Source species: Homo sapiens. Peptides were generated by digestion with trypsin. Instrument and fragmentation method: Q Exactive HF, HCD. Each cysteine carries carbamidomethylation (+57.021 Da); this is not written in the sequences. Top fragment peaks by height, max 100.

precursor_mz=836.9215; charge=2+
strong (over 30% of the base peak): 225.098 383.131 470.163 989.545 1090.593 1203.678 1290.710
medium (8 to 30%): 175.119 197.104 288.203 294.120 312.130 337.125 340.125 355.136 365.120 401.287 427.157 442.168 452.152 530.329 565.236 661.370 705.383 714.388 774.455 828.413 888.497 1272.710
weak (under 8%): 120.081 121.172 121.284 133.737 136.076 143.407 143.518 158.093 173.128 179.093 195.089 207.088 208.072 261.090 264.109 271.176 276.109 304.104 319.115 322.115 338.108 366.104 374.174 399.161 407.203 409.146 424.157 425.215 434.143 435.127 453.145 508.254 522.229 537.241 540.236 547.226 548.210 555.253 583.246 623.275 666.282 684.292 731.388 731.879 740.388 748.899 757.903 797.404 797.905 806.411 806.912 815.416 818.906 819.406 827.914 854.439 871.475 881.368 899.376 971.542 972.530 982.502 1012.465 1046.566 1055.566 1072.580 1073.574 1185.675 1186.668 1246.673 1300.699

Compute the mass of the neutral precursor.
1671.828 Da [(m/z − 1.00728) × 2].

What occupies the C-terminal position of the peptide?
Arginine, R.

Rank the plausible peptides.
[+43.0058]-DSHSLTTNIMEILR
How sure: fairly confident, 90%

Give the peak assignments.
y1-NH3 (158.093); y1 (175.119); SH-CO internal (197.104); SH-H2O internal (207.088); SH internal (225.098); ME internal (261.090); y2-NH3 (271.176); y2 (288.203); SHS-H2O internal (294.120); SHS internal (312.130); a3 (355.136); b3-H2O (365.120); IME internal (374.174); b3 (383.131); y3 (401.287); SHSL internal (425.215); a4 (442.168); b4-H2O (452.152); b4 (470.163); y4 (530.329); a5 (555.253); b5-H2O (565.236); b5 (583.246); y5 (661.370); b6-H2O (666.282); b6 (684.292); y12-H2O++ (705.383); y12++ (714.388); y13-H2O++ (748.899); y13++ (757.903); y6 (774.455); p-H2O++ (827.914); p-NH3++ (828.413); y7-NH3 (871.475); b8-H2O (881.368); y7 (888.497); y8-H2O (971.542); y8 (989.545); b9 (1012.465); y9-H2O (1072.580); y9-NH3 (1073.574); y9 (1090.593); y10-H2O (1185.675); y10 (1203.678); y11 (1290.710)

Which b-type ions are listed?
b3, b4, b5, b6 and b9.

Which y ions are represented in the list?
y1, y2, y3, y4, y5, y6, y7, y8, y9, y10, y11, y12 and y13.

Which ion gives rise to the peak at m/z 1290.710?
m/z: 1290.710 | Ion: y11 | Description: the last 11 residues (SLTTNIMEILR), charge 1+